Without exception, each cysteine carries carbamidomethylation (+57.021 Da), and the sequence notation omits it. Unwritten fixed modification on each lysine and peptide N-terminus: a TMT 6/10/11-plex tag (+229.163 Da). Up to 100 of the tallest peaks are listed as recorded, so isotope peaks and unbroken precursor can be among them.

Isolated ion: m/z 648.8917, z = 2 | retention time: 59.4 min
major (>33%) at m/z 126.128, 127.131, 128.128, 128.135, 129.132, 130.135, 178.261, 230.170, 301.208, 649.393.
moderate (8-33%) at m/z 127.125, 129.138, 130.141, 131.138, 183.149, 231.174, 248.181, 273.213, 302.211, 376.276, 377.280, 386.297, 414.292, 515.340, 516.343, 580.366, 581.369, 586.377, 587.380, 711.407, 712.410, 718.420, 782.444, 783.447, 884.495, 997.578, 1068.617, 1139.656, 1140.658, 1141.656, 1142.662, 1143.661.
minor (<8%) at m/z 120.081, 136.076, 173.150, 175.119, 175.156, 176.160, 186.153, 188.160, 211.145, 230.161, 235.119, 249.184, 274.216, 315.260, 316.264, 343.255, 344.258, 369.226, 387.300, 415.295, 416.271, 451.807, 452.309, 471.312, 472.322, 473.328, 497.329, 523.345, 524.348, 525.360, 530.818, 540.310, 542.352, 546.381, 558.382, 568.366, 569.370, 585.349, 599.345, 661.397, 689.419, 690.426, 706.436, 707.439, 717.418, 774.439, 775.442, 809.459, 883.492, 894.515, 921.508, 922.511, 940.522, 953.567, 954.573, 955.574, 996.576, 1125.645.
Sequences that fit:
* AITAMGFK: 0.99
Mods: only the fixed ones
Theoretical neutral mass: 1295.7677 Da
Precursor error: +0.9 ppm
Explained intensity: 66%
Assigned peaks: 376.276 y1 +K, 523.345 y2 +F, 580.366 y3 +G, 711.407 y4 +M, 782.444 y5 +A, 883.492 y6 +T, 996.576 y7 +I, 301.208 b1 +A, 414.292 b2 +I, 515.340 b3 +T, 586.377 b4 +A, 717.418 b5 +M, 774.439 b6 +G, 921.508 b7 +F, 497.329 b3-H2O, 568.366 b4-H2O, 273.213 a1, 386.297 a2, 558.382 a4, 689.419 a5, 120.081 immonium F, 230.170 whole tag, 126.128 tag reporter, 127.125 tag reporter, 127.131 tag reporter, 128.128 tag reporter, 128.135 tag reporter, 129.132 tag reporter, 129.138 tag reporter, 130.135 tag reporter, 130.141 tag reporter, 131.138 tag reporter, 231.174 whole tag iso1, 274.216 a1 iso1, 302.211 b1 iso1, 377.280 y1 iso1, 387.300 a2 iso1, 415.295 b2 iso1, 516.343 b3 iso1, 524.348 y2 iso1, 581.369 y3 iso1, 712.410 y4 iso1, 775.442 b6 iso1

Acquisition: The sample was taken from Cricetulus griseus. The study compares the proteomes of antibody-producing Chinese hamster lung (CHL-YN) cells, antibody-producing CHO-K1 cells and Chinese hamster lung tissue. The aim is to find which features of the fast-growing CHL-YN host come from the tissue and which are unique to the cell line. Biological triplicates of each group were TMT10plex-labelled, pooled and fractionated into 24 fractions, so each run holds all groups. Recorded for this sample: tmt channels: CHO-K1-IgG cells, CHL-YN-IgG cells, lung tissue (triplicates); fraction: 23. For digestion, trypsin was used. Acquired on Orbitrap Fusion Lumos with HCD.